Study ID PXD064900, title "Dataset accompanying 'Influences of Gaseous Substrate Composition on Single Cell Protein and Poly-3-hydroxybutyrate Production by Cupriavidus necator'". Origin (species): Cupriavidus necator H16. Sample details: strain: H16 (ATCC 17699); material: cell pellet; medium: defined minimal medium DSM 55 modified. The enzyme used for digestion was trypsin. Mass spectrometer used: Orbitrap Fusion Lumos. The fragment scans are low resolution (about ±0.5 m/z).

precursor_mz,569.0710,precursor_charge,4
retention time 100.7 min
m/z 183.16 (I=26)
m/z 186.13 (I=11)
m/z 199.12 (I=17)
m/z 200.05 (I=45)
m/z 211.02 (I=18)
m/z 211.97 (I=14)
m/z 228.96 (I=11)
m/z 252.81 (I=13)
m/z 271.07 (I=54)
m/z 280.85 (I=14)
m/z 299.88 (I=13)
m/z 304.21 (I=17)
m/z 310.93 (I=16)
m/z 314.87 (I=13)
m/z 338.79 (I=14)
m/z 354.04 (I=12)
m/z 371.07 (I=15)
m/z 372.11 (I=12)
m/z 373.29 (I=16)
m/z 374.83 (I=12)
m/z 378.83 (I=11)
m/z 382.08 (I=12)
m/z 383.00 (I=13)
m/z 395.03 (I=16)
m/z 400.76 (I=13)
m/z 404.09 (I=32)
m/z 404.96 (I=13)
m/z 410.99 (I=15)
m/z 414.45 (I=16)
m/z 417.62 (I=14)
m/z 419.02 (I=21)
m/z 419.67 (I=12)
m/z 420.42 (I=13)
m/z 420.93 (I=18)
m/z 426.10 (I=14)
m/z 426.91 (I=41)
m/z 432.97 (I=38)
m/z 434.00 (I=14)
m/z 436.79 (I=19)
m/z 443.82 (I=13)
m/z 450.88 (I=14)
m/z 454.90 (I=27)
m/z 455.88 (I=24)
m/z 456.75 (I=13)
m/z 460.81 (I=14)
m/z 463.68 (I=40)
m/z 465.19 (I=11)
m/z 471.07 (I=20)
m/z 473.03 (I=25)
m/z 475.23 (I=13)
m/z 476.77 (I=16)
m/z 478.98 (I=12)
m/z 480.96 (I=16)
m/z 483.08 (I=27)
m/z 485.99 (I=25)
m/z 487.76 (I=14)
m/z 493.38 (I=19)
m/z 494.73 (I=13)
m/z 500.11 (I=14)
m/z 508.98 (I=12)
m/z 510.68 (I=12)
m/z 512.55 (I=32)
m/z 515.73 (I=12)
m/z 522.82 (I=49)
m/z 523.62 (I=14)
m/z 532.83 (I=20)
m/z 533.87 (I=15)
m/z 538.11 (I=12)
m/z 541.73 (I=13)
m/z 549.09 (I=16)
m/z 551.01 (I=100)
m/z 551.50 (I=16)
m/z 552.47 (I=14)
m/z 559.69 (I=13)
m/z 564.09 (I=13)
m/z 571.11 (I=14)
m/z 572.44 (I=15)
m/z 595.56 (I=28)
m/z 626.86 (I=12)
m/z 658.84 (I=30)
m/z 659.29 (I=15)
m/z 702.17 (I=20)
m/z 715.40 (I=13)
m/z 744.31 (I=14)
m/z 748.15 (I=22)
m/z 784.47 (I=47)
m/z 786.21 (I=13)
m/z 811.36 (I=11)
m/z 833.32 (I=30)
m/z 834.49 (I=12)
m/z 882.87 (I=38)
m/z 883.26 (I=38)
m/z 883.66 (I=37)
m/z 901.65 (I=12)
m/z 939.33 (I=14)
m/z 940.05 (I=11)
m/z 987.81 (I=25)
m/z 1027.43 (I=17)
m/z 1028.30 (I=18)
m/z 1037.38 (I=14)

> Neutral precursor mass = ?
In daltons, 2272.255, from (m/z − 1.00728) × 4.

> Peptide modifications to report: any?
No modifications to list.

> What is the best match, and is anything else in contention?
AAGVPIVVAINKIDKPDANPDR (0.99)

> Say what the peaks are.
200.05 b(3)+; 572.44 y(5)+; 784.47 y(7)+; 833.32 y(15)++; 882.87 y(16)++; 1027.43 y(9)+

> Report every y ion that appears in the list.
y5, y7, y9, y15 and y16.

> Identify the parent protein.
Translation initiation factor IF-2 (infB, Q0K9B9), residues 561 to 582.